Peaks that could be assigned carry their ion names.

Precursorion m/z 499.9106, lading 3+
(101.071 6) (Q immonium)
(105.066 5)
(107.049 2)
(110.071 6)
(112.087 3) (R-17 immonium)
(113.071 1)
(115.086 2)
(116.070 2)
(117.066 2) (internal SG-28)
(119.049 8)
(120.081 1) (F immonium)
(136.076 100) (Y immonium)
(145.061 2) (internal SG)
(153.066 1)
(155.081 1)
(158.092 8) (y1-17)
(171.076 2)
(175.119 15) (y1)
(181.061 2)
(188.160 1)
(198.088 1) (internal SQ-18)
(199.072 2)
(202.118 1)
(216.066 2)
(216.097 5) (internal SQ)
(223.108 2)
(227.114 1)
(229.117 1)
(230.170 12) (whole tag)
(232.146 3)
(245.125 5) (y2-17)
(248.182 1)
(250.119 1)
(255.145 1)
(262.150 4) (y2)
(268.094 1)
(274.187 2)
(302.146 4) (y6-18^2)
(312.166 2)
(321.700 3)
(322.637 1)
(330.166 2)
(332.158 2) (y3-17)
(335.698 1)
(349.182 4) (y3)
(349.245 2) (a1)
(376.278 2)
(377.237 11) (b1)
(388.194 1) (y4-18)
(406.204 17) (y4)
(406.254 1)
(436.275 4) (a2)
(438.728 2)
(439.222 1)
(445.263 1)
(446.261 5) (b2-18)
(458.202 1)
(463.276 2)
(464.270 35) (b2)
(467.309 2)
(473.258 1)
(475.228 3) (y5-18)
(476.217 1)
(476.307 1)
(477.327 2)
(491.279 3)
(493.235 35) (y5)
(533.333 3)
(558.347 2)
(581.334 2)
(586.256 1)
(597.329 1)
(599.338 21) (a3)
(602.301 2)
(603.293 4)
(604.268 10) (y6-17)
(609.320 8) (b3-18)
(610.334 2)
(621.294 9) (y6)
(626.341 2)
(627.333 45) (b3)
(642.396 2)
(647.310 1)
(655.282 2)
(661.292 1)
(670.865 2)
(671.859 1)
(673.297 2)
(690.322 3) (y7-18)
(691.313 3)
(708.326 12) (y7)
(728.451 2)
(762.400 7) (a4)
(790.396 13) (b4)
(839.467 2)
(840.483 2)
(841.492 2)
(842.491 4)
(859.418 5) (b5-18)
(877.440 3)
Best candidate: [+229.1629]-FSYYSQSGSSR
Probability correct: 0.99
Chemical formula: C63[13C]4H97N16[15N]O22; Monoisotopic mass: 1496.7099 Da; Precursor mass error: +0.1 ppm; Residues the ladder does not order: none

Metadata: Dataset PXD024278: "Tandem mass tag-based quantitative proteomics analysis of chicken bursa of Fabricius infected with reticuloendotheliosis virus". The specimen is from Gallus gallus. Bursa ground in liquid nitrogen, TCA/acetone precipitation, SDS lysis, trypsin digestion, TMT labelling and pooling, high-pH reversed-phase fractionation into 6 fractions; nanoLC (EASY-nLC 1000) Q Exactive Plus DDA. Sample conditions: strain: specific-pathogen-free chicken; material: bursa of Fabricius; fraction: 5. Digestion of the proteins employed trypsin. Recorded with HCD fragmentation (instrument: Q Exactive Plus).